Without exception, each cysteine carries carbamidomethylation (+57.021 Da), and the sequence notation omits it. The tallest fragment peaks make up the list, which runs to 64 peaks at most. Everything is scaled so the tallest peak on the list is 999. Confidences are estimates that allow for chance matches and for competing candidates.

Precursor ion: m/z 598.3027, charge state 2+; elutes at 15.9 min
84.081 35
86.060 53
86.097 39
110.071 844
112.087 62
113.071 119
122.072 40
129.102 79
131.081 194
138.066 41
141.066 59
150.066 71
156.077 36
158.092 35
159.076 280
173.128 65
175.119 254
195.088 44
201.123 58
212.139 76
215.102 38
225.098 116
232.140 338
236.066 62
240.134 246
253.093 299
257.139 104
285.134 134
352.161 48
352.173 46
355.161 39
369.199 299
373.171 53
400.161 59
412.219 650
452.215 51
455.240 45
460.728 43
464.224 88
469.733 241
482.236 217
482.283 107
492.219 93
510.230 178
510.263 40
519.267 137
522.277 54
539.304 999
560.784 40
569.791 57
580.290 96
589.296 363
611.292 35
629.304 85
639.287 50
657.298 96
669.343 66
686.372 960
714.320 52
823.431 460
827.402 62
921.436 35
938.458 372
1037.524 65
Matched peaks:
- y1 +R, 175.119
- y2 +G, 232.140
- y3 +H, 369.199
- y4 +L, 482.283
- y5 +G, 539.304
- y6 +F, 686.372
- y7 +H, 823.431
- y7++, 412.219
- y8 +D, 938.458
- y8++, 469.733
- y9 +V, 1037.524
- y9++, 519.267
- y10++ +T, 569.791
- b2 +GT, 159.076
- b4 +VD, 373.171
- b5 +H, 510.230
- b6 +F, 657.298
- b7 +G, 714.320
- b8 +L, 827.402
- y1-NH3, 158.092
- y3-NH3, 352.173
- y5-NH3, 522.277
- y6-NH3, 669.343
- y8-NH3, 921.436
- y8-H2O++, 460.728
- y9-H2O++, 510.263
- y10-H2O++, 560.784
- b2-H2O, 141.066
- b3-H2O, 240.134
- b4-H2O, 355.161
- b5-H2O, 492.219
- b6-H2O, 639.287
- a2, 131.081
- a5, 482.236
- a6, 629.304
- prec-H2O++, 589.296
- internal-TV-CO, 173.128
- internal-HG, 195.088
- internal-TV, 201.123
- internal-VD, 215.102
- internal-DH-CO, 225.098
- internal-DH, 253.093
- internal-HF-CO, 257.139
- internal-HF, 285.134
- internal-VDH, 352.161
- internal-DHF, 400.161
- internal-HFGL, 455.240
- Imm-L/I, 86.097
- Imm-H, 110.071
- Imm-R-NH3, 112.087
ID: GTVDHFGLHGR [99%]
Modifications: none | Elemental formula: C52H78N18O15 | Precursor error: +1.2 ppm | Intensity explained: 91% | Bonds covered: 10 of 10 | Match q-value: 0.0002 | Precursor neutral mass: 1194.591 Da

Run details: Sample details: organism: SEM1b microbial consortium (Ruminiclostridium thermocellum, Coprothermobacter proteolyticus, Methanothermobacter thermautotrophicus and others); material: cells from culture; medium: spruce cellulose medium; time: 23 h. Proteolysis: trypsin. Acquisition details: instrument Q Exactive, fragmentation HCD.